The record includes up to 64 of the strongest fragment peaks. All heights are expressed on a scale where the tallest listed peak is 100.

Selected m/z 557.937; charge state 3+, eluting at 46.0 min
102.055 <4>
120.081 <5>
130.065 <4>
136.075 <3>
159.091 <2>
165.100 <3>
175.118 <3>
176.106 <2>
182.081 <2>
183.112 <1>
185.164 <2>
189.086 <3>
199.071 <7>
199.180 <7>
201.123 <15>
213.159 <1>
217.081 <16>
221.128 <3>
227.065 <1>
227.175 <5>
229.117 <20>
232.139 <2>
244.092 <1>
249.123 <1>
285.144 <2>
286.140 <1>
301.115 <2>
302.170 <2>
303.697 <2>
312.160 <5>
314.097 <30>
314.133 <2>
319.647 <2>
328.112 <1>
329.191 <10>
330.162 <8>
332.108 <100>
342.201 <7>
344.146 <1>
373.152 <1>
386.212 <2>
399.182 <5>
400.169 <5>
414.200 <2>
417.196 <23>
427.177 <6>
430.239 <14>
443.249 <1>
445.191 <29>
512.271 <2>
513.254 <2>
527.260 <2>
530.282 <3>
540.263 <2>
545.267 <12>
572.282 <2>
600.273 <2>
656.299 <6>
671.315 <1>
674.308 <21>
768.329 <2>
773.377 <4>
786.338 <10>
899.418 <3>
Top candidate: IGDQWADLVEDTPGR, 98%
Molecular formula: C72H110N20O26
Monoisotopic mass: 1670.7900 Da
Precursor neutral mass: 1670.789 Da
Peptide ends: one end was not made by the enzyme
Ion assignments: 445.19 (int. VEDT); 674.31 (y6); 430.24 (y4); 545.27 (y5); 786.34 (b7); 329.19 (y3); 342.20 (int. LVE); 656.30 (y6-H2O); 102.06 (imm E); 773.38 (y7); 899.42 (b8); 165.10 (y3++); 175.12 (y1); 159.09 (imm W); 527.26 (y5-H2O); 232.14 (y2); 600.27 (b5); 572.28 (a5); 314.13 (int. DTP); 301.12 (int. GDQ); 768.33 (b7-H2O); 414.20 (b4); 671.32 (b6); 286.14 (b3); 373.15 (int. WAD); 344.15 (int. VED)

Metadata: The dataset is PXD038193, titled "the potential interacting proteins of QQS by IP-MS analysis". Species: Arabidopsis thaliana. Digestion protease: trypsin. Acquisition: HCD on LTQ.